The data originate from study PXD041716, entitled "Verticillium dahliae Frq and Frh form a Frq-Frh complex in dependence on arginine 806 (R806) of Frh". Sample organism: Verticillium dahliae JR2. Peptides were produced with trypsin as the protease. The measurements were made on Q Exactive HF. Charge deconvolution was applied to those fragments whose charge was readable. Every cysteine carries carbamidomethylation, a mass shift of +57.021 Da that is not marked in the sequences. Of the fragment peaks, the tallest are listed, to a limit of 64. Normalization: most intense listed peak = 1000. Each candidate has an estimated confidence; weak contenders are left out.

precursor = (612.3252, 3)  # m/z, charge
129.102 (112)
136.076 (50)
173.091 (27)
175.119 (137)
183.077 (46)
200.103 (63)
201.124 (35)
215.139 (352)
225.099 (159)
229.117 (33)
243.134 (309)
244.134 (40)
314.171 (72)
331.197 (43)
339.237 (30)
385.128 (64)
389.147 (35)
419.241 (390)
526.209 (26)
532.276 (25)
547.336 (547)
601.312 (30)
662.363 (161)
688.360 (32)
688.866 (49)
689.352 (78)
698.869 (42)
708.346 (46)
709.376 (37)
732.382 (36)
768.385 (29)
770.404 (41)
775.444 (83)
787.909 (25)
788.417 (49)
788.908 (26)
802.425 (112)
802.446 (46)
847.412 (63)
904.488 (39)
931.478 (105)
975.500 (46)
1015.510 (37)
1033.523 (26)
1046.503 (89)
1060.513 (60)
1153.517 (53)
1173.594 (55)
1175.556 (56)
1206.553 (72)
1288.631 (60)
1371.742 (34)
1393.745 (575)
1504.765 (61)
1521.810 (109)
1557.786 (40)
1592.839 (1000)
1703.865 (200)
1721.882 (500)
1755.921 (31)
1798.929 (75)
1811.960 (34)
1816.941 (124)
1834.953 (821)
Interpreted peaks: no ion series assigned
Potential peptides: none found
Observed mass: 1833.954 Da